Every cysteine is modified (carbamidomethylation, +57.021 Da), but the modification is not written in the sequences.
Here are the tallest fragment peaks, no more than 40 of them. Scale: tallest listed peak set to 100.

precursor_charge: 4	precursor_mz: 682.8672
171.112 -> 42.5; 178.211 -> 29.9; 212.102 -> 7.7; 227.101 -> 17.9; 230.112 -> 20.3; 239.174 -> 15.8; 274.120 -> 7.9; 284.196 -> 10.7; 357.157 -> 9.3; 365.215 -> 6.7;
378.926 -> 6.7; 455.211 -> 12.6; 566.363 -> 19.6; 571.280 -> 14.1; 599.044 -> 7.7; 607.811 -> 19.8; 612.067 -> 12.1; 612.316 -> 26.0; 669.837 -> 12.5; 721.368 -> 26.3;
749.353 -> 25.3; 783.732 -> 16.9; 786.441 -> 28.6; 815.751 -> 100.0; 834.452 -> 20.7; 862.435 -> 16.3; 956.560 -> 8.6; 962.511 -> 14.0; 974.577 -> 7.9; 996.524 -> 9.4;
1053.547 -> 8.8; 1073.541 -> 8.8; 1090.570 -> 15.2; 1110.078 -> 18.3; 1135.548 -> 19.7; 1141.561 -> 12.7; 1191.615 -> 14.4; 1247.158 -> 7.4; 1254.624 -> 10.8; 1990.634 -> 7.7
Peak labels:
| m/z | ion |
|---|---|
| 171.112 | b_2 |
| 212.102 | int TQ-H2O |
| 227.101 | int PE |
| 230.112 | int TQ |
| 284.196 | b_3 |
| 455.211 | int PELD |
| 612.067 | y_21++++ |
| 612.316 | y_21++++ M+1 |
| 721.368 | y_6 |
| 815.751 | y_21+++ |
| 834.452 | y_7 |
| 962.511 | y_8 |
| 1073.541 | y_9-NH3 |
| 1090.570 | y_9 |
| 1110.078 | y_19++ |
| 1191.615 | y_10 |
Candidate: VAIPELDAKMNELLTQQLTDETKK (confidence 0.90)
Modified residues: none
Elemental formula: C118H202N30O41S
Precursor mass error: +1.2 ppm
Explained intensity: 53%
From protein: Extracellular solute-binding protein, family protein 5, putative (MSMEG_0643, A0QQ65)
Order taken from the database: V1-A2, P4-E5, L6-L14, T19-K24

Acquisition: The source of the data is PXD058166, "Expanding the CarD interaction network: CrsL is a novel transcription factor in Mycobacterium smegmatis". Sample organism: Mycolicibacterium smegmatis. Sample details: material: cells; genotype: ApeB-FLAG; treatment: anhydrotetracycline induction; dose: 10 ng/mL anhydrotetracycline; time: stationary phase (24 h); medium: Middlebrook 7H9 with 0.2% glycerol and 0.05% Tween 80; extract: anti-FLAG immunoprecipitation eluate. Digestion: trypsin. The spectra come from Orbitrap Fusion Lumos, and fragmentation was by HCD.